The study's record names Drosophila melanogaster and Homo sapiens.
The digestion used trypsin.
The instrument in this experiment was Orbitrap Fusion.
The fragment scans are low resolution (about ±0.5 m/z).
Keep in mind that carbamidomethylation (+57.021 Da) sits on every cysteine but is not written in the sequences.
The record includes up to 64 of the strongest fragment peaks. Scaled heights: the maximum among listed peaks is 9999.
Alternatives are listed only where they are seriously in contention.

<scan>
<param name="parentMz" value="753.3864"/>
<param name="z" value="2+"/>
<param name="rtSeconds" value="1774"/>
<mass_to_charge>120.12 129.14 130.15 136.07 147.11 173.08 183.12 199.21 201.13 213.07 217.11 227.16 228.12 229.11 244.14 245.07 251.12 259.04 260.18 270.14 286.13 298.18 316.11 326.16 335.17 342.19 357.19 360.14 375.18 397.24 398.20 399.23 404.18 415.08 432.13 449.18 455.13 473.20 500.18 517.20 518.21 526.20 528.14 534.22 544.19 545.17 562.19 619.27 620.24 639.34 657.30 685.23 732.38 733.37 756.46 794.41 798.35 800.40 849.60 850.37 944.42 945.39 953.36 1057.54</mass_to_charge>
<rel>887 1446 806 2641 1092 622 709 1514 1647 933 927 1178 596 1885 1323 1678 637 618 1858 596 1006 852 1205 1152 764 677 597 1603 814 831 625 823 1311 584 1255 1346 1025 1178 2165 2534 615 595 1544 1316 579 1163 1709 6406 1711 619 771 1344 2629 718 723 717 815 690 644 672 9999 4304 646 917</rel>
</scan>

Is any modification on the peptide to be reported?
None.

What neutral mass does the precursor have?
From (m/z − 1.00728) × 2 we get 1504.758 Da.

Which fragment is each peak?
| m/z | ion |
|---|---|
| 147.11 | y1 +K |
| 260.18 | y2 +L |
| 375.18 | y3 +D |
| 619.27 | y5 +PF |
| 732.38 | y6 +I |
| 944.42 | y8 +PD |
| 1057.54 | y9 +L |
| 335.17 | b3 +YGN |
| 449.18 | b4 +N |
| 562.19 | b5 +L |
| 129.14 | y1-H2O |
| 357.19 | y3-H2O |
| 432.13 | b4-NH3 |
| 544.19 | b5-H2O |
| 545.17 | b5-NH3 |
| 534.22 | a5 |
| 120.12 | imm. F |
| 620.24 | y5 isotope |
| 733.37 | y6 isotope |
| 945.39 | y8 isotope |

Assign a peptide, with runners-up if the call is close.
YGNNLPDIPFDLK
How sure: very strong